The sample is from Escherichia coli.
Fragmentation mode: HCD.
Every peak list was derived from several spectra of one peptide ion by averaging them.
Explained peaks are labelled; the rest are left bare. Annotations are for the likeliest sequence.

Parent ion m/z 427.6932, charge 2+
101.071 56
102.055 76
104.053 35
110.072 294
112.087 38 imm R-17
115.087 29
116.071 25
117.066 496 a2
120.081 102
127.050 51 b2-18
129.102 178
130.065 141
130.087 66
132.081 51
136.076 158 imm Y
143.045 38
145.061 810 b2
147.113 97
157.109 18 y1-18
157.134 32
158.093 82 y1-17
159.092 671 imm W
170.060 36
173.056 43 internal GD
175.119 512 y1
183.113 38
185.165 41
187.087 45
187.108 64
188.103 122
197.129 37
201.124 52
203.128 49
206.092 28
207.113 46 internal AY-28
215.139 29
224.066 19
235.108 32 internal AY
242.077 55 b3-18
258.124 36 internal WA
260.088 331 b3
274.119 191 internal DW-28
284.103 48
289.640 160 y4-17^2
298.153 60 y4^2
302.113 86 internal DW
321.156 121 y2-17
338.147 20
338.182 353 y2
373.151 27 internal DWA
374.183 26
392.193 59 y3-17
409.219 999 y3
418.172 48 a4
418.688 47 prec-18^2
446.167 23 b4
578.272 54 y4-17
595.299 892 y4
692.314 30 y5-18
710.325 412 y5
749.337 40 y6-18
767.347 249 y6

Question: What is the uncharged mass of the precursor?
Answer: That works out to 853.372 Da: (m/z − 1.00728) × 2.

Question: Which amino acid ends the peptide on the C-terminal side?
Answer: Arginine, R.

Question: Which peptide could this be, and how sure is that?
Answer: SGDWAYR
Reliability: 0.99

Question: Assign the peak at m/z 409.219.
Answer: The ion y3 gives the peak at m/z 409.219; it corresponds to the last 3 residues (AYR), charge 1+.